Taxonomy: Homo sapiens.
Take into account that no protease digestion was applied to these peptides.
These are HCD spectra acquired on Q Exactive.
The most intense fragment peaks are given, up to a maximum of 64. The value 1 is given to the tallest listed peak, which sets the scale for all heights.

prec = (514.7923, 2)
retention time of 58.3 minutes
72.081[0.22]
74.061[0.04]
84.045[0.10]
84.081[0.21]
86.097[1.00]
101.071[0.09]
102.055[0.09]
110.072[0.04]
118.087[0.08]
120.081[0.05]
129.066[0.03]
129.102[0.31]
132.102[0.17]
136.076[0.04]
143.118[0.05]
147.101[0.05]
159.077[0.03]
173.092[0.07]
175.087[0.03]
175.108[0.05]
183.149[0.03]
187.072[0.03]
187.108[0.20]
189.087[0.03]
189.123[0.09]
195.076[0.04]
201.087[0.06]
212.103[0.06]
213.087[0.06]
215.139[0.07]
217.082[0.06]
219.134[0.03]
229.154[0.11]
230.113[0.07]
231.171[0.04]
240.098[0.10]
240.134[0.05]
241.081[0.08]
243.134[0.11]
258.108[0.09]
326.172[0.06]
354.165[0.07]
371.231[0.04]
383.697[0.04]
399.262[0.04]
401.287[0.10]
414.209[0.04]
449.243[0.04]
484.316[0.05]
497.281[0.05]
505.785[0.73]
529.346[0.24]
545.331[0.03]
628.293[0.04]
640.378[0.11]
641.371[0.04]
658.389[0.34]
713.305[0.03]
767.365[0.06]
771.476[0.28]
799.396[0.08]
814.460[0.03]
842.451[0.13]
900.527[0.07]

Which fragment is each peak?
m/z 132.10: y1 +L
m/z 401.29: y3 +RL
m/z 529.35: y4 +Q
m/z 658.39: y5 +E
m/z 771.48: y6 +I
m/z 258.11: b2 +QE
m/z 628.29: b5 +IEQ
m/z 449.24: b7(2+) +RL
m/z 640.38: y5-H2O
m/z 240.10: b2-H2O
m/z 241.08: b2-NH3
m/z 354.17: b3-NH3
m/z 767.37: b6-NH3
m/z 383.70: b6-H2O(2+)
m/z 101.07: a1
m/z 230.11: a2
m/z 505.79: p-H2O(2+)
m/z 215.14: internal EI-CO
m/z 243.13: internal EI
m/z 414.21: internal EQR
m/z 84.05: E-H2O immonium
m/z 86.10: L/I immonium
m/z 102.06: E immonium

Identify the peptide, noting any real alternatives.
QEIEQRLL
Chance of being right: 0.90
Other contenders: QELEQRLL [0.10]
These differ only by I and L, which have the same mass.

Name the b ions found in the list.
b2, b5 and b7.